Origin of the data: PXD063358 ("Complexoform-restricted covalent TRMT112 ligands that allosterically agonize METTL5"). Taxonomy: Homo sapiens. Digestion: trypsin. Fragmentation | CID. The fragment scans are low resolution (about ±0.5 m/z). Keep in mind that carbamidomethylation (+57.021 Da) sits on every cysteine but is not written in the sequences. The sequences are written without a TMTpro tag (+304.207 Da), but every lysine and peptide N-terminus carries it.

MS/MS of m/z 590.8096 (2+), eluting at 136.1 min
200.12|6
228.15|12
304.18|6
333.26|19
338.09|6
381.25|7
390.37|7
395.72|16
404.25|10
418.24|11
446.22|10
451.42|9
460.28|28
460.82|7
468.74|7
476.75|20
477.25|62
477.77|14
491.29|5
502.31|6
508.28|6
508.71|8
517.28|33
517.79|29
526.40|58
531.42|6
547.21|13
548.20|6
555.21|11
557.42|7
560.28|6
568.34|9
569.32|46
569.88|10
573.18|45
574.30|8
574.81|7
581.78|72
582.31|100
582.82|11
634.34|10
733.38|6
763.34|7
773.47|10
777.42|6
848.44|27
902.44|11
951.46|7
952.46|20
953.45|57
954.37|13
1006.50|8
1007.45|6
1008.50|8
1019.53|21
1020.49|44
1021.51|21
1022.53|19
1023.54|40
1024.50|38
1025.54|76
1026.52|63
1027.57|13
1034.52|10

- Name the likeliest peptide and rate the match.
  LEGEDSAR
Estimated probability: 95%

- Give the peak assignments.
  y(3)	333.26
y(6)	634.34
y(7)	763.34
b(1)	418.24
b(2)	547.21
b(4)	733.38
b(5)	848.44
b(7)	1006.50
y(2)-H2O	228.15
y(5)-NH3	560.28
a(1)	390.37
precursor-H2O(2+)	581.78
b(2) isotope	548.20
b(7) isotope	1007.45

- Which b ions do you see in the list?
  b1, b2, b4, b5 and b7.

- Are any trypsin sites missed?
  None.

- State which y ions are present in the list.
  y3, y6 and y7.

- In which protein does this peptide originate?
  Phosphoenolpyruvate carboxykinase [GTP], mitochondrial (PCK2, Q16822), residues 562 to 569.